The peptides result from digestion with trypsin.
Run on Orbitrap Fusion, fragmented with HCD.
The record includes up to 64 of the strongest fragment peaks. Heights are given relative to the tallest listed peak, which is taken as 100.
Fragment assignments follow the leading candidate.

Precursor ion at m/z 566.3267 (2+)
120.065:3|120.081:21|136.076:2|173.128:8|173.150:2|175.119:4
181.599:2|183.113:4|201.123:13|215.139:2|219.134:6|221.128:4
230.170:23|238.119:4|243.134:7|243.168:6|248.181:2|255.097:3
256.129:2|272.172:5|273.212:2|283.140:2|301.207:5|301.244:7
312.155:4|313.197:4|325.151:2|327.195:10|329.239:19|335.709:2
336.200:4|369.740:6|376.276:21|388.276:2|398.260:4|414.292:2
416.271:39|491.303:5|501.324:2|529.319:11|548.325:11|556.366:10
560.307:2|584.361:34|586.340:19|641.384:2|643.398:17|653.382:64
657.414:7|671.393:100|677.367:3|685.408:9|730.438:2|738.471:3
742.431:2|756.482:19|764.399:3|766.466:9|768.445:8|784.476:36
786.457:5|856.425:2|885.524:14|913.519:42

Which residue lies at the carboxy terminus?
T, that is, threonine.

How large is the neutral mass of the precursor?
1130.639 Da, obtained as 2 × (m/z − 1.00728).

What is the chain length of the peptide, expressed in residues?
9 residues long.

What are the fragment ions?
120.07 (y1 +T) | 219.13 (y2 +V) | 329.24 (b1 +(tmt)-V) | 416.27 (b2 +S) | 584.36 (b4 +PA) | 671.39 (b5 +S) | 784.48 (b6 +L) | 913.52 (b7 +E) | 201.12 (y2-H2O) | 398.26 (b2-H2O) | 653.38 (b5-H2O) | 766.47 (b6-H2O) | 301.24 (a1) | 388.28 (a2) | 556.37 (a4) | 643.40 (a5) | 756.48 (a6) | 885.52 (a7) | 215.14 (LE-CO internal) | 238.12 (SPA-H2O internal) | 243.13 (LE internal) | 256.13 (SPA internal) | 230.17 (intact tag)

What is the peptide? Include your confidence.
(tmt)-VSPASLEVT
Match confidence: high
Likely interfering peptide: (tmt)-AIDGVTFSEGDK(tmt), charge 3, m/z 566.31; its peaks: 376.28 (y1) | 414.29 (b2) | 491.30 (y2) | 529.32 (b3) | 548.33 (y3) | 586.34 (b4) | 677.37 (y4) | 685.41 (b5) | 764.40 (y5) | 786.46 (b6)